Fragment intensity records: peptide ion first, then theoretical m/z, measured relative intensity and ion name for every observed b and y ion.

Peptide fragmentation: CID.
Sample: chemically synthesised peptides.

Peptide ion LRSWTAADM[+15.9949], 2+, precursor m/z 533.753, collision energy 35
1) 166.053	14 "y1"
2) 270.192	10 "b2"
3) 281.080	49 "y2"
4) 352.117	33 "y3"
5) 357.224	3 "b3"
6) 358.198	2 "b6++"
7) 393.716	4 "b7++"
8) 423.154	47 "y4"
9) 451.230	37 "b8++"
10) 477.211	3 "y8++"
11) 524.202	19 "y5"
12) 543.304	19 "b4"
13) 644.352	37 "b5"
14) 710.281	2 "y6"
15) 715.389	69 "b6"
16) 786.426	100 "b7"
17) 797.313	16 "y7"
18) 901.453	59 "b8"
19) 953.415	1 "y8"